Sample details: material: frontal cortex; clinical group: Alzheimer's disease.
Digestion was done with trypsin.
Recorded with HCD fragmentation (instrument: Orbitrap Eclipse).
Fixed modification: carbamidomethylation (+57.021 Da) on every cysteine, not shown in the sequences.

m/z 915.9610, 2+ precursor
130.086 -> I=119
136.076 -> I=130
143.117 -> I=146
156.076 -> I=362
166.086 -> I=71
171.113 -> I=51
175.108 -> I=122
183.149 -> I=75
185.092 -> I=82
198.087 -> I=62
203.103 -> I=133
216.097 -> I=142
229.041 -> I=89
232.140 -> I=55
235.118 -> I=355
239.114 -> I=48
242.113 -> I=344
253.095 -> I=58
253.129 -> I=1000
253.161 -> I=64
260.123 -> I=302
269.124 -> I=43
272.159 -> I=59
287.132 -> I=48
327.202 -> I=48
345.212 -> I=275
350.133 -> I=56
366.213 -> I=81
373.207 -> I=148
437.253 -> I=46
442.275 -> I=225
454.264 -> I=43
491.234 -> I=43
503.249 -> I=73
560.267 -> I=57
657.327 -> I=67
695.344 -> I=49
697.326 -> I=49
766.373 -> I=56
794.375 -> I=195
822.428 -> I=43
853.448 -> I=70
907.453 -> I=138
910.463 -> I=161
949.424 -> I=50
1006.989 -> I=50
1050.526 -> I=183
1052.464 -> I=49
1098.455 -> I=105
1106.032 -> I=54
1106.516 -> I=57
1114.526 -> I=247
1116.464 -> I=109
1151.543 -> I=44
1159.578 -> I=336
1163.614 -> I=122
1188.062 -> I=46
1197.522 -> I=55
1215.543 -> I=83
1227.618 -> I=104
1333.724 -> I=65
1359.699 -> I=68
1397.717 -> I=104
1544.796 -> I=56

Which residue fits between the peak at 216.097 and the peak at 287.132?
The interval measures 71.035 and matches alanine (A), residue mass 71.037.

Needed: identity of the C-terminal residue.
Residue: arginine (R).

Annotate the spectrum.
  1114.526 y11
  442.275 y4
  1050.526 y11-CH4SO
  910.463 y9
  216.097 b2
  907.453 p-NH3++
  1163.614 y12-CH4SO
  1397.717 y14
  1227.618 y12
  853.448 y8
  1333.724 y14-CH4SO
  198.087 b2-H2O
  1544.796 y15
  232.140 y2
  287.132 b3
  491.234 b5
  269.124 b3-H2O

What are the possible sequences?
NTAFGLLGM(+15.99)GPEGQPLGR [almost certain, 99%]

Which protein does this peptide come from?
Major vault protein (MVP, Q14764), residues 843 to 860.

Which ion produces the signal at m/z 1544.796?
For m/z 1544.796, the assignment is y15: the last 15 residues (FGLLGMGPEGQPLGR), charge 1+.